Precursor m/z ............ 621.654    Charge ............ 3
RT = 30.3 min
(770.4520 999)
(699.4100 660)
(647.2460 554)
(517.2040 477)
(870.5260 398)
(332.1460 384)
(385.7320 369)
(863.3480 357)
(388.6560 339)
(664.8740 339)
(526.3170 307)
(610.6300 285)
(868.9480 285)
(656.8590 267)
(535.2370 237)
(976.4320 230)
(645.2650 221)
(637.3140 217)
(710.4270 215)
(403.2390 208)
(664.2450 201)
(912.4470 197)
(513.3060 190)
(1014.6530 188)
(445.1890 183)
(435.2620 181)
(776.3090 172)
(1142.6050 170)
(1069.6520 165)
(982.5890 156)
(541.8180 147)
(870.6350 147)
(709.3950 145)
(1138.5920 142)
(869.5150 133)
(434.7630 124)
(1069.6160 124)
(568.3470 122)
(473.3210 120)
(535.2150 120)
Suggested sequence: QADGYQMSLVAPEKGLR [high, 90%]
Calculated monoisotopic mass: 1861.9356 Da; Cleavages seen: 7 of 16; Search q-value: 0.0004; Taxon: Chlamydomonas reinhardtii
Interpreted peaks:
770.4520 y(7)
699.4100 y(6)
517.2040 b(5)-H2O
385.7320 y(7)^2+
863.3480 b(8)-H2O
664.8740 y(12)^2+
526.3170 y(10)-H2O^2+
976.4320 b(9)-H2O
645.2650 b(6)-H2O
435.2620 y(8)^2+
776.3090 b(7)-H2O
1069.6520 y(10)
982.5890 y(9)
869.5150 y(8)
473.3210 y(4)
535.2150 b(5)

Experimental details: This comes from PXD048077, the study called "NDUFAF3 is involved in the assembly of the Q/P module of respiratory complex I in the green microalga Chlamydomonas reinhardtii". The sample derives from Chlamydomonas reinhardtii. Sample details: material: purified mitochondria; extract: immunoprecipitation eluate. Protease for the digest: trypsin. MS used: Q Exactive.